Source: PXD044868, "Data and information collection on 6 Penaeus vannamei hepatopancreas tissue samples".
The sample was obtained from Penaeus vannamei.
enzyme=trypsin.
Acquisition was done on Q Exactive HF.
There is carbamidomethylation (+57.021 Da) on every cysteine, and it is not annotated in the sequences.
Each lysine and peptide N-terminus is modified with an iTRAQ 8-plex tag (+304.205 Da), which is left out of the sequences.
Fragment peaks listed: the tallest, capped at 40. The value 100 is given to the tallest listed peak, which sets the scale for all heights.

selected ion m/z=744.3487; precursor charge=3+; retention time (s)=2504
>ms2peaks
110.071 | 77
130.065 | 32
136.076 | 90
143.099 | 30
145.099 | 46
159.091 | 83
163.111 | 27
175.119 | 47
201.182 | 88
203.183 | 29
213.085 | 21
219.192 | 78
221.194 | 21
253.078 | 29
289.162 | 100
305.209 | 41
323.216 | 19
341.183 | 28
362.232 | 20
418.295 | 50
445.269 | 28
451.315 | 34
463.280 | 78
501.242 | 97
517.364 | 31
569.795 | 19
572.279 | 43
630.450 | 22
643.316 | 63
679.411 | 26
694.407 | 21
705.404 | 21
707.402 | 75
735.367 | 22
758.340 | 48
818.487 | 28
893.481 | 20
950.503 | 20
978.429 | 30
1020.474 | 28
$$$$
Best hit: GTPFWGSTDGYDAAPDGGR
Estimated confidence: 0.99
Mass error: +0.4 ppm; Matched intensity: 52%; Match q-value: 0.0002; Source protein: C-type lectin domain-containing protein (C7M84_013011, A0A423SX67); Stretches of unproven order: P3-F4, S7-D9, G10-Y11, P15-D16
Peak identities:
y3	289.16
y5	501.24
imm(Y)	136.08
imm(W)	159.09
b2	463.28
b4	707.40
y7	643.32
y8	758.34
y1	175.12
y6	572.28
y10	978.43
b2-H2O	445.27
a4	679.41
internal PD	213.09
b1	362.23
b5	893.48
b6	950.50